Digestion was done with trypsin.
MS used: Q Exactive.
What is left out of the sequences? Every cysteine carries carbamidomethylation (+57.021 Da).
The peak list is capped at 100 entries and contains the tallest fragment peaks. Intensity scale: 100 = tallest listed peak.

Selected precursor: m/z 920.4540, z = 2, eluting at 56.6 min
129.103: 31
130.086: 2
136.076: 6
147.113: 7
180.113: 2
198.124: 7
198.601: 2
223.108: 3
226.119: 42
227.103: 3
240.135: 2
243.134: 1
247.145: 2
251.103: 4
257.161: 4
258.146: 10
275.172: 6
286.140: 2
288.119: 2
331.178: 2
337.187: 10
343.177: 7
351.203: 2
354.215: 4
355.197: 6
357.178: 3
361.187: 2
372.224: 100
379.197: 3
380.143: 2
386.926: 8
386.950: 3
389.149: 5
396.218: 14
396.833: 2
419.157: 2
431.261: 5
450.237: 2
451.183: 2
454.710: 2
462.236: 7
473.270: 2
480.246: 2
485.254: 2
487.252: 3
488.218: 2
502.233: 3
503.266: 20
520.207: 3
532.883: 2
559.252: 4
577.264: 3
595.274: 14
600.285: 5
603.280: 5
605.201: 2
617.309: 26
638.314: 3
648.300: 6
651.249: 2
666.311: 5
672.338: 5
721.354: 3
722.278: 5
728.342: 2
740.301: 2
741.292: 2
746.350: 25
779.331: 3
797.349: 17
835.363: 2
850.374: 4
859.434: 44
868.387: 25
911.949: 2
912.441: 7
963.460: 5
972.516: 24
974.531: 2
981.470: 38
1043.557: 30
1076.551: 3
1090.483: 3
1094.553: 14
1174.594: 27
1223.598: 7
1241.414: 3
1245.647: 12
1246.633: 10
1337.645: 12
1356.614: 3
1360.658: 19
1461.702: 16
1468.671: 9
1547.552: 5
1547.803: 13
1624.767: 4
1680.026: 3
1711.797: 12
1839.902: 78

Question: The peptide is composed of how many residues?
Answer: Length: 16 residues.

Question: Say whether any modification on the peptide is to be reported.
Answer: No modification to report.

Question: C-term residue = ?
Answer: K, that is, lysine.

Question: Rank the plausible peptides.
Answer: KSYTDAMAILENMPQK
Est. probability: 99%

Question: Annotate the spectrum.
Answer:
y1: 147.113
y2: 275.172
y3: 372.224
y4: 503.266
y5: 617.309
y6: 746.350
y7: 859.434
y8: 972.516
y9: 1043.557
y10: 1174.594
y11: 1245.647
y12: 1360.658
y13: 1461.702
y14: 1624.767
y15: 1711.797
b3: 379.197
b4: 480.246
b5: 595.274
b6: 666.311
b7: 797.349
b8: 868.387
b9: 981.470
b10: 1094.553
b11: 1223.598
b12: 1337.645
b13: 1468.671
y1-H2O: 129.103
y1-NH3: 130.086
y2-H2O: 257.161
y2-NH3: 258.146
y3-H2O: 354.215
y3-NH3: 355.197
y4-H2O: 485.254
y5-NH3: 600.285
y6-H2O: 728.342
b2-H2O: 198.124
b3-H2O: 361.187
b4-H2O: 462.236
b5-H2O: 577.264
b6-H2O: 648.300
b7-H2O: 779.331
b8-H2O: 850.374
b9-H2O: 963.460
b10-H2O: 1076.551
a3: 351.203
a6: 638.314
parent-NH3^2: 911.949
parent: 1839.902
internal SY-CO: 223.108
internal PQ: 226.119
internal LE: 243.134
internal SY: 251.103
internal TDA: 288.119
internal LEN: 357.178
internal YTD: 380.143
internal DAMA: 389.149
internal TDAM: 419.157
internal YTDA: 451.183
internal LENM: 488.218
imm(Y): 136.076

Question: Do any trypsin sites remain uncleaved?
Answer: Missed sites: 1, after K1.

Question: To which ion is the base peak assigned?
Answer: m/z 372.224 represents y3, namely the last 3 residues (PQK), charge 1+.